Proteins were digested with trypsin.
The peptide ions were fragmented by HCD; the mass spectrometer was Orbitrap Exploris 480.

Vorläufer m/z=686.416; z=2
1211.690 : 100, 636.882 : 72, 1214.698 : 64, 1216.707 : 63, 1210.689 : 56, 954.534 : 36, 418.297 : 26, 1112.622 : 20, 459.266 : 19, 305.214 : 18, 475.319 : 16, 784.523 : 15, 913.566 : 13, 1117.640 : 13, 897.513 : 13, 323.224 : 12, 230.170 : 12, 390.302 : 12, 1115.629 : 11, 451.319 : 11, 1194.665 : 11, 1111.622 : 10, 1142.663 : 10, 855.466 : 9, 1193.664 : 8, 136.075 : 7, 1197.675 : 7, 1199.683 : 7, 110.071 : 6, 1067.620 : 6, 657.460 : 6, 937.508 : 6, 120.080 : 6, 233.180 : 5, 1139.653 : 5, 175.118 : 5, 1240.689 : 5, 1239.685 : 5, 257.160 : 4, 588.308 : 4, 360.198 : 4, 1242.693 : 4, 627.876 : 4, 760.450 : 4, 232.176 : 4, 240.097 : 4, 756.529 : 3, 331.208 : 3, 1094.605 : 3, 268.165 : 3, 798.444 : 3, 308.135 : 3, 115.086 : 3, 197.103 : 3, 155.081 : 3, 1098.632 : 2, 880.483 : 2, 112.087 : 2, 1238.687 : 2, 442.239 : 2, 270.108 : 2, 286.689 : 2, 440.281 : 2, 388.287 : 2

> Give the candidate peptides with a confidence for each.
[+304.2071]-LGPLVEQGRV
Estimated probability: 0.99

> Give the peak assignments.
112.087	imm R-17
257.160	y2-17
268.165	internal GPL
305.214	whole tag
331.208	y3
390.302	a1
418.297	b1
442.239	y4-17
459.266	y4
475.319	b2
588.308	y5
627.876	b9^2
756.529	a5
784.523	b5
880.483	y8-17
897.513	y8
913.566	b6
937.508	y9-17
954.534	y9

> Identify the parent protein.
Apolipoprotein E (APOE, P02649), residues 199 to 208.